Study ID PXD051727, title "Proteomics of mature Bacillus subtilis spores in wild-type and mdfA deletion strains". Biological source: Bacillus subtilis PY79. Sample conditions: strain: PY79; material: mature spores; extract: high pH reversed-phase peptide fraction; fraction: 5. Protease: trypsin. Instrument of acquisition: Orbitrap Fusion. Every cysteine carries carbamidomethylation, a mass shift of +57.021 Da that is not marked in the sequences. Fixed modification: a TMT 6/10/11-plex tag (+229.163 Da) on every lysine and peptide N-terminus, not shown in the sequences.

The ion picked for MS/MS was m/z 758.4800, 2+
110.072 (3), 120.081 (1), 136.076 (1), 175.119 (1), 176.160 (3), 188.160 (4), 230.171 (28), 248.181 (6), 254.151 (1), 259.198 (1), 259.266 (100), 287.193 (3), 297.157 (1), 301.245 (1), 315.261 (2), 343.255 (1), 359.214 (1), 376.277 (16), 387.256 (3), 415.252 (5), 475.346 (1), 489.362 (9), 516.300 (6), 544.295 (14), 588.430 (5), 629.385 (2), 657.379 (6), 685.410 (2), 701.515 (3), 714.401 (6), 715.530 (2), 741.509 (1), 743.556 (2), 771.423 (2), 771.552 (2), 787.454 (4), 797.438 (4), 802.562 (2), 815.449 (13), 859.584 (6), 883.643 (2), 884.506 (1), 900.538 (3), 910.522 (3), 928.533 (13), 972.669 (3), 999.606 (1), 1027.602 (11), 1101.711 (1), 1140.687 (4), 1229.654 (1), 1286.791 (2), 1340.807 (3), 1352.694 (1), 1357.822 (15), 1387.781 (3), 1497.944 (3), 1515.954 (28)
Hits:
- GQELGTLVLK (0.99)
Modified residues: only the fixed ones; Chemical formula: C63[13C]8H124N14[15N]2O19; Calculated mass: 1514.9438 Da; Precursor mass error: +1.1 ppm; Explained intensity: 54%; Protein's organism: Bacillus subtilis; Residues the ladder does not order: none
Fragment assignments:
110.072 3 unassigned
120.081 1 unassigned
136.076 1 unassigned
175.119 1 unassigned
176.160 3 unassigned
188.160 4 unassigned
230.171 28 whole tag
248.181 6 unassigned
254.151 1 unassigned
259.198 1 a1
259.266 100 unassigned
287.193 3 b1
297.157 1 unassigned
301.245 1 unassigned
315.261 2 unassigned
343.255 1 unassigned
359.214 1 unassigned
376.277 16 y1
387.256 3 a2
415.252 5 b2
475.346 1 unassigned
489.362 9 y2
516.300 6 a3
544.295 14 b3
588.430 5 y3
629.385 2 a4
657.379 6 b4
685.410 2 unassigned
701.515 3 y4
714.401 6 b5
715.530 2 unassigned
741.509 1 unassigned
743.556 2 unassigned
771.423 2 unassigned
771.552 2 unassigned
787.454 4 a6
797.438 4 b6-H2O
802.562 2 y5
815.449 13 b6
859.584 6 y6
883.643 2 unassigned
884.506 1 unassigned
900.538 3 a7
910.522 3 b7-H2O
928.533 13 b7
972.669 3 y7
999.606 1 a8
1027.602 11 b8
1101.711 1 y8
1140.687 4 b9
1229.654 1 unassigned
1286.791 2 unassigned
1340.807 3 unassigned
1352.694 1 unassigned
1357.822 15 unassigned
1387.781 3 unassigned
1497.944 3 unassigned
1515.954 28 precursor